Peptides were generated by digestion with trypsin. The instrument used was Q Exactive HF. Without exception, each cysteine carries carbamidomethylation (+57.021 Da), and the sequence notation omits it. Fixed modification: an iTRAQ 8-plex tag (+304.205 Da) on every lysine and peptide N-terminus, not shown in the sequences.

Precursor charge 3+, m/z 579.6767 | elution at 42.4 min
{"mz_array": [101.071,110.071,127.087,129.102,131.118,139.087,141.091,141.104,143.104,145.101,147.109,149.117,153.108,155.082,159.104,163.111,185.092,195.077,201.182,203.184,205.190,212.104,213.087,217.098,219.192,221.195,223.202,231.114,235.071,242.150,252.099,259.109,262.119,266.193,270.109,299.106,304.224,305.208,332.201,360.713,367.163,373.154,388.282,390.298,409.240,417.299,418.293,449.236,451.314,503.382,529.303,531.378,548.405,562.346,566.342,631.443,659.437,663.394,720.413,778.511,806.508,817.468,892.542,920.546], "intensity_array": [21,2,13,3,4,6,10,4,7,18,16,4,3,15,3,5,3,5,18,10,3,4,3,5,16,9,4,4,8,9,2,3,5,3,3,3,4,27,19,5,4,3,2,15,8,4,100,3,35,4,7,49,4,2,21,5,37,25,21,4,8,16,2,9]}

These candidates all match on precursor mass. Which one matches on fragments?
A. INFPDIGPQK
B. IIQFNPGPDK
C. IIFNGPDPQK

IIQFNPGPDK (B).

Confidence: 99%
Peak identities: Q immonium at 101.071, int(PG-CO) at 127.087, int(PG) at 155.082, int(PD-CO) at 185.092, int(NP) at 212.104, int(PD) at 213.087, int(IQ) at 242.150, int(FN) at 262.119, int(GPD) at 270.109, whole tag at 305.208, y3++ at 332.201, y4++ at 360.713, a1 at 390.298, y5++ at 409.240, b1 at 418.293, y1 at 451.314, a2 at 503.382, b2 at 531.378, y2 at 566.342, a3 at 631.443, b3 at 659.437, y3 at 663.394, y4 at 720.413, a4 at 778.511, b4 at 806.508, y5 at 817.468, b5 at 920.546